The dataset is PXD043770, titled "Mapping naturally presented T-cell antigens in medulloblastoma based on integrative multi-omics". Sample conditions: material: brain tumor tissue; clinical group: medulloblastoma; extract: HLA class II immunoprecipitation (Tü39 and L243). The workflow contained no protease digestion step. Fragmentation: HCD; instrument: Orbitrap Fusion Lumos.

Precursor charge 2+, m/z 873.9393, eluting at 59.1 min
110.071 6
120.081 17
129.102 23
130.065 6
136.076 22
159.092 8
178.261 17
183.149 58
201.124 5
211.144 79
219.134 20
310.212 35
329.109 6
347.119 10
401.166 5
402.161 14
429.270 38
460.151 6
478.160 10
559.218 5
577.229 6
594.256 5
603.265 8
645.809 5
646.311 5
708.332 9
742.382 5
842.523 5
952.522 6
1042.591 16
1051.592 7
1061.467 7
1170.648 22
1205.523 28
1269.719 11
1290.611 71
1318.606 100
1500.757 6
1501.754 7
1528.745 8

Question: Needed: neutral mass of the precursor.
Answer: Take the m/z, subtract 1.00728, multiply what remains by 2, and you get 1745.864 Da.

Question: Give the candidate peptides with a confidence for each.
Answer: SGSDMVQAERSGIPIVT
Confidence: 99%

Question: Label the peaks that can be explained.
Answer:
mz,ion
183.149,internal IP-CO
201.124,y2-H2O+
211.144,internal IP
219.134,y2+
310.212,internal PIV
329.109,b4-H2O+
347.119,b4+
429.270,y4+
460.151,b5-H2O+
478.160,b5+
559.218,b6-H2O+
577.229,b6+
594.256,b12-H2O++
603.265,b12++
708.332,b14++
1042.591,y10+
1061.467,b10+
1170.648,y11+
1205.523,b12+
1269.719,y12+
1290.611,a13+
1318.606,b13+
1500.757,a15+
1501.754,a15+ M+1
1528.745,b15+

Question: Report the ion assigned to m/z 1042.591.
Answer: m/z 1042.591 is labelled y10+, which refers to the last 10 residues (AERSGIPIVT), charge 1+.

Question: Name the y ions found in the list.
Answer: y2, y4, y10, y11 and y12.

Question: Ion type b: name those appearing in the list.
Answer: b4, b5, b6, b10, b12, b13, b14 and b15.

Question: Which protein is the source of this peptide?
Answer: Complement C3 (C3, P01024), residues 334 to 350.